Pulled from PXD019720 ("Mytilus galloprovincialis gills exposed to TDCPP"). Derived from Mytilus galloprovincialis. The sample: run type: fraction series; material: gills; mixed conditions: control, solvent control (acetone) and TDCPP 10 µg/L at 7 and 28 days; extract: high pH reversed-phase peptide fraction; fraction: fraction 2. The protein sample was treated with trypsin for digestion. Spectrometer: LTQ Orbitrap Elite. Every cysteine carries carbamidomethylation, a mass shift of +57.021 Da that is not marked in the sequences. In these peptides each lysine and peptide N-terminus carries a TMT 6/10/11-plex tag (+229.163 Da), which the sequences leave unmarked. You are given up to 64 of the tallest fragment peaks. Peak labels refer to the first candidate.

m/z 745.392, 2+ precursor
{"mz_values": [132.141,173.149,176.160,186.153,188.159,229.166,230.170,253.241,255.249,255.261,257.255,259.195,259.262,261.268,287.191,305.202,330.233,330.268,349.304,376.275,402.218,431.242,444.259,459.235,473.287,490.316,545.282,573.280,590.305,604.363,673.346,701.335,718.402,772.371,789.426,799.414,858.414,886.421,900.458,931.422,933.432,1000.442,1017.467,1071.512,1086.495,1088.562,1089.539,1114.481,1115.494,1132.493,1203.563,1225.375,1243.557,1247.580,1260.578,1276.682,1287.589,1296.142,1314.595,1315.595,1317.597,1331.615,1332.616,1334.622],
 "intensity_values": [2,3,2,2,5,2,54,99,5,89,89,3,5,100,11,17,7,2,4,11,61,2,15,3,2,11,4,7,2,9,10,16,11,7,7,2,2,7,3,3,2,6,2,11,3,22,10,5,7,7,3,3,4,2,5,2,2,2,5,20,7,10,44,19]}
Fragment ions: 376.275 -> y1 | 490.316 -> y2 | 604.363 -> y3 | 718.402 -> y4 | 1088.562 -> y8 | 287.191 -> b1 | 402.218 -> b2 | 459.235 -> b3 | 573.280 -> b4 | 701.335 -> b5 | 772.371 -> b6 | 886.421 -> b7 | 473.287 -> y2-NH3 | 259.195 -> a1 | 431.242 -> a3 | 673.346 -> a5 | 230.170 -> tag ion
Leading candidate: GN[+0.9840]GNQANNNK
Estimated confidence: secure, 99%
Other contenders: nothing close
Modified residues: deamidation on N2
Theoretical neutral mass: 1488.7687 Da
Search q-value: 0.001
Organism: Mytilus galloprovincialis
Measured neutral mass: 1488.769 Da